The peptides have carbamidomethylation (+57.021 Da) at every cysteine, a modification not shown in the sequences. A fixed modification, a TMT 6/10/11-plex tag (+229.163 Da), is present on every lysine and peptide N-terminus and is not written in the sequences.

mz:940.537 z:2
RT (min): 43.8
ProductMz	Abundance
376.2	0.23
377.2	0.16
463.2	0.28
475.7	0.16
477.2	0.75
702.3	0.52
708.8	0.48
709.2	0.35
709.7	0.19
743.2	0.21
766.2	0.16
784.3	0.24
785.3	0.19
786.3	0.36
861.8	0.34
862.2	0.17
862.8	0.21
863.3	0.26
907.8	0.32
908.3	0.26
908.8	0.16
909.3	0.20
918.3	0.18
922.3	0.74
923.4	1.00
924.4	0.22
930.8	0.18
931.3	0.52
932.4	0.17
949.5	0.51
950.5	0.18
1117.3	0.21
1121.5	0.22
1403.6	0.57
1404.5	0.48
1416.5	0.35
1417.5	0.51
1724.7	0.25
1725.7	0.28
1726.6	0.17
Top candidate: TAASGAAGDKDTK
Est. probability: 90%
Runners-up: n/a
Elemental formula: C71[13C]12H141N18[15N]3O27 | Monoisotopic mass: 1879.0619 Da | Backbone bonds with an ion: 4 of 12 | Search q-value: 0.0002 | Taxon: Homo sapiens | Observed mass: 1879.059 Da
Fragment assignments: y1 = 376.2; y2 = 477.2; b11++ = 702.3; y4 = 949.5; y4 isotope = 950.5; y6 = 1121.5; b11 = 1403.6; b11 isotope = 1404.5

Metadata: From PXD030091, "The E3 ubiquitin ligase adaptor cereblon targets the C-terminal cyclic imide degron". The study covers Homo sapiens and Bos taurus. The study maps C-terminal cyclic imide post-translational modifications in proteins and tests whether the E3 ligase adaptor cereblon recognises them as degrons. Proteomes of tissues (red blood cells, bovine lens) and human cell lines were profiled by TMT-labelled quantitative proteomics to see how cereblon regulates these modifications globally. Digested with trypsin. The mass spectrometer used was Orbitrap Fusion Lumos, with CID as the fragmentation method. Fragments were measured at unit resolution, so match them within 0.5 m/z.